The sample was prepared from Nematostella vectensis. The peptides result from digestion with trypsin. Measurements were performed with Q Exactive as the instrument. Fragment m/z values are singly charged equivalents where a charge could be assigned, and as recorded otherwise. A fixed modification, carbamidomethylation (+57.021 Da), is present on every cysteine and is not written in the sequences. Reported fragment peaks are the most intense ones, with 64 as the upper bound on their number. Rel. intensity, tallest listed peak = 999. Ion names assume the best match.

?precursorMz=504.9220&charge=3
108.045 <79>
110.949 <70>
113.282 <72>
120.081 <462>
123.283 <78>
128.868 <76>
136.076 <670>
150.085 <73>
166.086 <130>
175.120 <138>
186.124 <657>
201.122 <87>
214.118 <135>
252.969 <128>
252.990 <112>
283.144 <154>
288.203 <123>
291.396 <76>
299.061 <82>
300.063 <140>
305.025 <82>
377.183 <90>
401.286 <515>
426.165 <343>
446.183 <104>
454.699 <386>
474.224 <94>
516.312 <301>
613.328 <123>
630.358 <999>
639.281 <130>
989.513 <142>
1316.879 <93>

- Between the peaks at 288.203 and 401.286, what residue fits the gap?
  The observed gap, 113.083, agrees with the residue mass of leucine or isoleucine (L/I), 113.084.

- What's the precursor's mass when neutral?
  The calculation (m/z − 1.00728) × 3 returns 1511.744 Da.

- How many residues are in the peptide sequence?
  Number of residues: 12.

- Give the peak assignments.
  175.120 → y1 +R
288.203 → y2 +I
401.286 → y3 +L
516.312 → y4 +D
630.358 → y5 +N
989.513 → y8 +DML
214.118 → b2 +NV
377.183 → b3 +Y
639.281 → b5 +FD
613.328 → y5-NH3
186.124 → a2
426.165 → YFD internal
120.081 → imm F
136.076 → imm Y

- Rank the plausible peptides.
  {"NVYFDMLNDLIR": 0.99}

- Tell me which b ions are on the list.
  b2, b3 and b5.

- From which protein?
  Uncharacterized protein (NEMVEDRAFT_v1g242245, A7S1R9), residues 289 to 300.